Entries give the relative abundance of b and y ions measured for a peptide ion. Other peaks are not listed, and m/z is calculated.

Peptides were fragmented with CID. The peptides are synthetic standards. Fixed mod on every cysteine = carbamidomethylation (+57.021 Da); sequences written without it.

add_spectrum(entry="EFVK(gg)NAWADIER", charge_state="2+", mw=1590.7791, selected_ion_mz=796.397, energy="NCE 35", mass_to_charge=np.array([277.118, 304.162, 376.187, 395.198, 417.246, 532.273, 588.278, 603.310, 608.807, 618.325, 644.820, 658.341, 709.341, 731.875, 732.367, 789.389, 803.405, 860.426, 974.469, 989.484, 1060.521, 1175.548, 1216.607, 1288.632, 1315.675, 1417.675, 1462.744]), ab=np.array([5, 14, 3, 1, 35, 48, 1, 84, 59, 13, 3, 55, 6, 8, 23, 66, 3, 55, 100, 18, 11, 11, 25, 11, 4, 9, 2]), label=["b2", "y2", "b3", "y6²⁺", "y3", "y4", "b9²⁺", "y5", "y9²⁺", "b4", "b10²⁺", "y10²⁺", "b11²⁺", "y11²⁺", "b5", "y6", "b6", "y7", "y8", "b7", "b8", "b9", "y9", "b10", "y10", "b11", "y11"])

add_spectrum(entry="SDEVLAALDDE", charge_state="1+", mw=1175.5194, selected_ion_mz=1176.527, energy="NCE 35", mass_to_charge=np.array([378.114, 431.177, 491.198, 544.261, 562.235, 615.298, 633.273, 686.336, 746.357, 799.420, 845.425, 914.447, 974.468, 1029.474]), ab=np.array([1, 3, 2, 10, 8, 33, 18, 85, 24, 100, 5, 41, 4, 56]), label=["y3", "b4", "y4", "b5", "y5", "b6", "y6", "b7", "y7", "b8", "y8", "b9", "y9", "b10"])

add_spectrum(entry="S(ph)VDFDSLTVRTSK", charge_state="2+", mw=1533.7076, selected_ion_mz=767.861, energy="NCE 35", mass_to_charge=np.array([234.145, 267.074, 335.193, 346.208, 382.101, 446.267, 491.294, 503.780, 529.169, 577.314, 590.362, 600.768, 634.828, 644.196, 651.292, 684.362, 691.410, 694.808, 731.228, 804.494, 891.526, 945.360, 1006.553, 1044.429, 1153.621, 1200.530, 1268.648, 1301.577, 1388.609]), ab=np.array([2, 2, 8, 4, 8, 11, 22, 11, 10, 81, 17, 7, 100, 16, 15, 90, 50, 14, 34, 9, 72, 5, 13, 2, 16, 6, 3, 1, 4]), label=["y2", "b2", "y3", "y6²⁺", "b3", "y8²⁺", "y4", "y9²⁺", "b4", "y10²⁺", "y5", "b10²⁺", "y11²⁺", "b5", "b11²⁺", "y12²⁺", "y6", "b12²⁺", "b6", "y7", "y8", "b8", "y9", "b9", "y10", "b10", "y11", "b11", "b12"])

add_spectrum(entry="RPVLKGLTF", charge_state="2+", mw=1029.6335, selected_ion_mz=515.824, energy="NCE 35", mass_to_charge=np.array([166.086, 254.161, 267.134, 297.708, 326.219, 353.230, 382.761, 433.285, 437.239, 437.773, 466.314, 565.334, 594.409, 651.430, 678.419, 764.514, 865.562, 874.540]), ab=np.array([18, 10, 74, 10, 3, 21, 36, 79, 5, 15, 54, 13, 74, 18, 13, 100, 8, 21]), label=["y1", "b2", "y2", "b5²⁺", "b6²⁺", "b3", "b7²⁺", "b8²⁺", "y4", "y8²⁺", "b4", "y5", "b5", "b6", "y6", "b7", "b8", "y8"])

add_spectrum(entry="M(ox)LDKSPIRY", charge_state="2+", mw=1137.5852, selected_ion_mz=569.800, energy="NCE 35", mass_to_charge=np.array([261.127, 338.182, 376.154, 382.227, 439.740, 479.263, 496.282, 504.249, 548.319, 591.281, 635.351, 763.446, 801.417, 878.473]), ab=np.array([23, 10, 29, 10, 19, 39, 6, 10, 77, 13, 100, 52, 3, 39]), label=["b2", "y2", "b3", "y6²⁺", "y7²⁺", "b8²⁺", "y8²⁺", "b4", "y4", "b5", "y5", "y6", "b7", "y7"])

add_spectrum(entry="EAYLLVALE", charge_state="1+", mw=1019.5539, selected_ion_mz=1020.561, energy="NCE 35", mass_to_charge=np.array([477.234, 544.334, 590.318, 657.418, 689.387, 760.424, 873.508]), ab=np.array([2, 2, 7, 1, 23, 54, 100]), label=["b4", "y5", "b5", "y6", "b6", "b7", "b8"])

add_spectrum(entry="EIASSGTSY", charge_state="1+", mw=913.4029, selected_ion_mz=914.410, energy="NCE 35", mass_to_charge=np.array([269.113, 314.171, 370.161, 401.203, 427.182, 488.235, 514.214, 545.257, 601.246, 646.304, 672.284, 733.336]), ab=np.array([3, 2, 5, 6, 9, 15, 47, 18, 100, 58, 98, 76]), label=["y2", "b3", "y3", "b4", "y4", "b5", "y5", "b6", "y6", "b7", "y7", "b8"])

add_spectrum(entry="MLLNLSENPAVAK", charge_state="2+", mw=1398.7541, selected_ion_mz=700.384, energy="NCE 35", mass_to_charge=np.array([218.150, 245.132, 317.218, 358.216, 472.259, 485.308, 578.322, 585.343, 599.351, 634.864, 672.375, 728.394, 801.417, 815.426, 915.460, 928.510, 1042.553, 1083.550, 1155.637, 1182.619, 1253.656]), ab=np.array([7, 9, 4, 9, 14, 19, 30, 27, 21, 4, 12, 28, 4, 100, 8, 25, 36, 5, 16, 26, 5]), label=["y2", "b2", "y3", "b3", "b4", "y5", "y11²⁺", "b5", "y6", "y12²⁺", "b6", "y7", "b7", "y8", "b8", "y9", "y10", "b10", "y11", "b11", "b12"])